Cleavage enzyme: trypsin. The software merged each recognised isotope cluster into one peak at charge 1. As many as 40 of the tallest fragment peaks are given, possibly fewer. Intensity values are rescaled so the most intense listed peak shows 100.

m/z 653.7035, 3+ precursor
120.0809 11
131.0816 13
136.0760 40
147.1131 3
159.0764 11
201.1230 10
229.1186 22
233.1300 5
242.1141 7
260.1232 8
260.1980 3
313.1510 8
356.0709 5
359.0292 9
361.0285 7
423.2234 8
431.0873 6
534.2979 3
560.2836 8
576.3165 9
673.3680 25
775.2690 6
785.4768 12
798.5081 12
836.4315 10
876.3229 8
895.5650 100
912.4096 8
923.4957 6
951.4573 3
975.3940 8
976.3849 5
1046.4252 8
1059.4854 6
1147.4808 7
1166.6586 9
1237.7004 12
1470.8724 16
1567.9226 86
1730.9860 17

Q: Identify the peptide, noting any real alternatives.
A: IDYPPVEHLPPSLVAALK 99%

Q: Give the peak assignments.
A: 895.5650 -> y(9); 1567.9226 -> y(15); 136.0760 -> imm Y; 673.3680 -> PPVEHL internal; 229.1186 -> b(2); 1730.9860 -> y(16); 1470.8724 -> y(14); 798.5081 -> y(8); 201.1230 -> a(2); 576.3165 -> PVEHL internal; 560.2836 -> PPVEH internal; 423.2234 -> PPVE internal; 951.4573 -> b(8); 147.1131 -> y(1); 260.1980 -> y(2)

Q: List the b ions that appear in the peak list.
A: b2 and b8.

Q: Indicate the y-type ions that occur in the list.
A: y1, y2, y8, y9, y14, y15 and y16.

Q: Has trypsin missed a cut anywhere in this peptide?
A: No, none.